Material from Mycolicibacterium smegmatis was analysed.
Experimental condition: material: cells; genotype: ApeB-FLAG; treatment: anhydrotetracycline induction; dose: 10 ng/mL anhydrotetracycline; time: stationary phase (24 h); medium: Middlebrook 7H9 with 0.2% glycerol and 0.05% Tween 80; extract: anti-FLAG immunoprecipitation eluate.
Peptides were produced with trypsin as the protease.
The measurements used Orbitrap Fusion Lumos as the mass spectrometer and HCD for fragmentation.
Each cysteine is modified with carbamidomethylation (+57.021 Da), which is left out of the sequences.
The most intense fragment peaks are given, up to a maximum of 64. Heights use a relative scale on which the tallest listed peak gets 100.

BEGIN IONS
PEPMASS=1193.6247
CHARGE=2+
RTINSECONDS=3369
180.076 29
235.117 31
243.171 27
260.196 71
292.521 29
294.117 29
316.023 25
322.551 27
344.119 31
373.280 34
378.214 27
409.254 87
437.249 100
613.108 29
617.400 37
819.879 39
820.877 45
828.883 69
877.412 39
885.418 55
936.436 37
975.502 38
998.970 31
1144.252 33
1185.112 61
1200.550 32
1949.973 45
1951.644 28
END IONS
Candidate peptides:
* SIVHPSYNSNTLNNDIMLIKL 90%
Monoisotopic mass: 2385.2362 Da | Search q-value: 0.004 | Protein match: Serine protease 1 (PRSS1, P00760) | Residues: 93-113 | Protein's organism: Bos taurus | Order taken from the database: S1-H4, P5-T11, L12-D15, M17-L18, K20-L21
What each peak is: 235.117 is internal-HP | 243.171 is y2-NH3 | 260.196 is y2 | 344.119 is internal-NND | 373.280 is y3 | 409.254 is a4 | 437.249 is b4 | 617.400 is y5 | 819.879 is b15-H2O++ | 828.883 is b15++ | 885.418 is b16++ | 975.502 is y17++ | 998.970 is b18-NH3++ | 1185.112 is precursor-NH3++ | 1200.550 is b11 | 1949.973 is y17